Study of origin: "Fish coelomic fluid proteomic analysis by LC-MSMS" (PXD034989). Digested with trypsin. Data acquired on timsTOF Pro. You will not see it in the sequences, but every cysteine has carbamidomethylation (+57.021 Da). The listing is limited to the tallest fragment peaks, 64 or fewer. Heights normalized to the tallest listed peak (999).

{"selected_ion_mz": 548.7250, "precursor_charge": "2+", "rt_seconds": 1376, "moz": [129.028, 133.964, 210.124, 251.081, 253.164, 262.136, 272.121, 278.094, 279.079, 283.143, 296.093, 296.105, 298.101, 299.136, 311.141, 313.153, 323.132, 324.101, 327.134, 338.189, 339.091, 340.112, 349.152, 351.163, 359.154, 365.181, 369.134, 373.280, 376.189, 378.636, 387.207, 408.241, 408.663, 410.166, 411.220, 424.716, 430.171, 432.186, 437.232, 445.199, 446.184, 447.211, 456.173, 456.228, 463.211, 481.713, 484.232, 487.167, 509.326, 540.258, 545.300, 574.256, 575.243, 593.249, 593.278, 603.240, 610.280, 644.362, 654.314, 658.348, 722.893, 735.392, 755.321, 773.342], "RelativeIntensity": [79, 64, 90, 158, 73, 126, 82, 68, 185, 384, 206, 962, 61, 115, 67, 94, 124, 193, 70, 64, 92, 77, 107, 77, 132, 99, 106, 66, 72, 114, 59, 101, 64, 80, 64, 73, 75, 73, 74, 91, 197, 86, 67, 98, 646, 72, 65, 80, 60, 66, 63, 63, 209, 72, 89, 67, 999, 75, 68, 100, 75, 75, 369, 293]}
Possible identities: {"CYYFSNDK": "99%"}
Modified residues: only the fixed ones | Elemental formula: C49H65N11O16S | Precursor mass error: +2.1 ppm | Matched intensity: 50% | Bonds covered: 5 of 7 | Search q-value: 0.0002 | Order taken from the database: C1-Y2, D7-K8
Explained peaks: y2 at 262.14; a2 at 296.11; int YY-CO at 299.14; b2 at 324.10; int YY at 327.13; int FSN at 349.15; y3-NH3 at 359.15; y3 at 376.19; y4-H2O at 445.20; y4-NH3 at 446.18; y4 at 463.21; b3 at 487.17; y5-NH3 at 593.25; y5 at 610.28; y6-H2O at 755.32; y6 at 773.34